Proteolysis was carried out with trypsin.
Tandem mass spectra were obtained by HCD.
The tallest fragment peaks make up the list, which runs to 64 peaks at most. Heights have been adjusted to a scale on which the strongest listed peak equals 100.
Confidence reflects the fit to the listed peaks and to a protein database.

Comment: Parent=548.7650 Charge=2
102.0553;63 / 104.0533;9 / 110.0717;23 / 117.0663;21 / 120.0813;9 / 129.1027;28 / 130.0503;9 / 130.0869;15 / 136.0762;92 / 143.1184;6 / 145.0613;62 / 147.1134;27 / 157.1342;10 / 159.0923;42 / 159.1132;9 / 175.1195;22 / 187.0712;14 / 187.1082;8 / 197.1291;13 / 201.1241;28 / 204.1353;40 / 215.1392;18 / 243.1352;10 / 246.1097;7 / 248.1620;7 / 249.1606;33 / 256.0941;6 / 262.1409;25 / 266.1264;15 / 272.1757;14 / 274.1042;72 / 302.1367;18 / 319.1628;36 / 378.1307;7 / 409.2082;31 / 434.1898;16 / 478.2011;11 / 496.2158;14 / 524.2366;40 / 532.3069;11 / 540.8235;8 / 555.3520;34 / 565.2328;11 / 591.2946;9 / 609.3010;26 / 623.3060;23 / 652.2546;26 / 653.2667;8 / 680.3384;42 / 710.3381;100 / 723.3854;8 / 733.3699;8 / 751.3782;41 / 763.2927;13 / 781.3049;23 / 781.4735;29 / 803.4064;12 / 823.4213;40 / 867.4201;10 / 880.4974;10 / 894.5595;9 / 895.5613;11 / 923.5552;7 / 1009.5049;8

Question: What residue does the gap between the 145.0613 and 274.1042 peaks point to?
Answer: Peak-to-peak difference 129.0429; matches glutamate (E), residue mass 129.0426.

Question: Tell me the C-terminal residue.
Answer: K, lysine.

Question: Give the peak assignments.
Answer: immonium E = 102.06; a2 = 117.07; immonium F = 120.08; y1-H2O = 129.10; y1-NH3 = 130.09; b2 = 145.06; y1 = 147.11; a3 = 246.11; b3-H2O = 256.09; y2 = 262.14; b3 = 274.10; internal SVD = 302.14; internal DFD = 378.13; y3 = 409.21; y4 = 524.24; y5 = 623.31; y6 = 710.34; y7 = 823.42

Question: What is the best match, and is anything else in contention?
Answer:
* SGEISVDFDK: high, 99%

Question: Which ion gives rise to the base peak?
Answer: m/z 710.3381 is y6: the last 6 residues (SVDFDK), charge 1+.

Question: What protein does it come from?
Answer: Large ribosomal subunit protein uL1m (MRPL1, Q04599), residues 161 to 170.

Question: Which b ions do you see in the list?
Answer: b2 and b3.

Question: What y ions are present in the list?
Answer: y1, y2, y3, y4, y5, y6 and y7.